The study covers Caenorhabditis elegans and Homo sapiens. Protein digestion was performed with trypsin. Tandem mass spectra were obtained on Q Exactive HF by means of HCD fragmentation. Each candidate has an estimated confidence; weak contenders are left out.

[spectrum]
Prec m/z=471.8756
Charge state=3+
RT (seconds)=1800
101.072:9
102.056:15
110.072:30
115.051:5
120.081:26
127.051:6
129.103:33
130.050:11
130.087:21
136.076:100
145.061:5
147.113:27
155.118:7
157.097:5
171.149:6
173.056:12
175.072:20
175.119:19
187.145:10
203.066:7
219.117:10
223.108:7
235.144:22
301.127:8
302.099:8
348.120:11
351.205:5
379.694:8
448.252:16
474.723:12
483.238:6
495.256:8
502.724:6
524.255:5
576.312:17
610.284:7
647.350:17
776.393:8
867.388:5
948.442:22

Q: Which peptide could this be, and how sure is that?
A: M[+15.9949]VYHEQDGSGFK (confidence 99%)

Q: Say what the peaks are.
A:
101.072  imm(Q)
102.056  imm(E)
110.072  imm(H)
120.081  imm(F)
127.051  internal GS-H2O
129.103  y1-H2O+
130.087  y1-NH3+
136.076  imm(Y)
145.061  internal GS
147.113  y1+
173.056  internal DG
219.117  a2+
351.205  y3+
483.238  b4-CH4SO+
495.256  y5+
502.724  y9++
610.284  y6+
867.388  y8+

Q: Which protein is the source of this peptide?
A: Intestinal acid phosphatase (pho-1, Q19076, Caenorhabditis elegans), residues 368 to 379.

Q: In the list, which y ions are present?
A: y1, y3, y5, y6, y8 and y9.

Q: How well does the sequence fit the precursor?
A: Against the calculated m/z of 471.8750, the error is +1.3 ppm.